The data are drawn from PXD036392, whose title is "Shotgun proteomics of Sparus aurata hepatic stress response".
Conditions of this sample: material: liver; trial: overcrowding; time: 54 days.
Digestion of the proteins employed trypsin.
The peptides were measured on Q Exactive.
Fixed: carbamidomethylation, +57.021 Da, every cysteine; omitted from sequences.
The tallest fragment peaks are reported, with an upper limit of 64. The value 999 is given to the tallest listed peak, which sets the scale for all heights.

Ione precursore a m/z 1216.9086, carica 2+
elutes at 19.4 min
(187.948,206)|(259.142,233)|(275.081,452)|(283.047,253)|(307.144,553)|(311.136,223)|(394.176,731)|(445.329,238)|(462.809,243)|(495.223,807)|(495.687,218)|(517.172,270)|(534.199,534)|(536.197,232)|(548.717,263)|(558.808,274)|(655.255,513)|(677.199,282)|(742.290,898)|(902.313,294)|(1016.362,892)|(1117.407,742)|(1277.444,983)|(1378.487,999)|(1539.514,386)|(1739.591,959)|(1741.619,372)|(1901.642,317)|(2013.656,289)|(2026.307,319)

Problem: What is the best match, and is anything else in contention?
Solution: TGTCNCGGSCTCTNCSCTSCK
Confidence in the match: 99%

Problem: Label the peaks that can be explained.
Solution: 307.144 = y(2)+ | 394.176 = y(3)+ | 495.223 = y(4)+ | 655.255 = y(5)+ | 742.290 = y(6)+ | 902.313 = y(7)+ | 1016.362 = y(8)+ | 1117.407 = y(9)+ | 1277.444 = y(10)+ | 1378.487 = y(11)+ | 1739.591 = y(15)+ | 2013.656 = y(17)+ | 534.199 = b(5)+ | 517.172 = b(5)-NH3+ | 677.199 = b(6)-NH3+ | 275.081 = int(CN)

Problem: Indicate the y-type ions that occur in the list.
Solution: y2, y3, y4, y5, y6, y7, y8, y9, y10, y11, y15 and y17.